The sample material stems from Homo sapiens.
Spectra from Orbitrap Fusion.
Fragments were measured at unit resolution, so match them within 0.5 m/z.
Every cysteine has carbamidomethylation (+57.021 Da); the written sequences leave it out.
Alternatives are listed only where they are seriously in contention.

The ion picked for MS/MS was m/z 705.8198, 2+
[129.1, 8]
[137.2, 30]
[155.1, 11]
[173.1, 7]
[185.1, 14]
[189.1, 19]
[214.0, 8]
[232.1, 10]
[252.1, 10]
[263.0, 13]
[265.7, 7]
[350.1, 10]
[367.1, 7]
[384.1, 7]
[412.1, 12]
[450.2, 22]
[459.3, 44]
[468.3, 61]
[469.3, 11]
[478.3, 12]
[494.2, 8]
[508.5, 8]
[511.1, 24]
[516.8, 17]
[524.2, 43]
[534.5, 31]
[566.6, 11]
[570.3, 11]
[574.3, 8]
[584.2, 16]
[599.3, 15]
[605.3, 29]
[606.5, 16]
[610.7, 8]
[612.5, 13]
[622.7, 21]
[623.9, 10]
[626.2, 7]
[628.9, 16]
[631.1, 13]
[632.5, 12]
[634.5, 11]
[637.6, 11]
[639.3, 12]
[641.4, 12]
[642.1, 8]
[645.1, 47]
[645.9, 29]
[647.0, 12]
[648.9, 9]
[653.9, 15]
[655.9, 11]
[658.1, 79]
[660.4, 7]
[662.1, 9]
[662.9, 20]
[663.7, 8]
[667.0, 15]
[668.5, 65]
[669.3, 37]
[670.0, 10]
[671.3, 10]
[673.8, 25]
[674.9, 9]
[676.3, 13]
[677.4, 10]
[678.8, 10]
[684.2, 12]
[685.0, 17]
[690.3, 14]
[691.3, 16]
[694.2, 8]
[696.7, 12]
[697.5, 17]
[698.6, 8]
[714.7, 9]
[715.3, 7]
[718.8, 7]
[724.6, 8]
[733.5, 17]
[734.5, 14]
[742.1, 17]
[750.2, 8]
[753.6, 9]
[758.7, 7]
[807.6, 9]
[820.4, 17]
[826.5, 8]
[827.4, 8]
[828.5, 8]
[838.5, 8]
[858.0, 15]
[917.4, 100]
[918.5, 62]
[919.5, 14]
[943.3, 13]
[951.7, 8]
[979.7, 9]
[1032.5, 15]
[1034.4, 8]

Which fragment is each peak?
ion	m/z
y1+	185.1
y4+	468.3
y5+	605.3
y6+	676.3
y7+	733.5
y7++	367.1
y8+	820.4
y9+	917.4
y9++	459.3
y10+	1032.5
y10++	516.8
b3+	232.1
b5+	494.2
b10+	943.3
y7-H2O+	715.3
b3-H2O+	214.0
y4-H2O+ or y9-H2O++	450.2
p-H2O++	696.7
y4+ iso1	469.3
y9+ iso1	918.5

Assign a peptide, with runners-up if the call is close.
* SGSM(ox)DPSGAHPSVR(+10) [99%]

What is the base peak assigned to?
That's y9+ at m/z 917.4, in other words the last 9 residues (PSGAHPSVR), charge 1+.

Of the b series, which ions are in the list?
b3, b5 and b10.

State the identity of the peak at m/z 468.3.
The ion y4+ accounts for m/z 468.3: the last 4 residues (PSVR), charge 1+.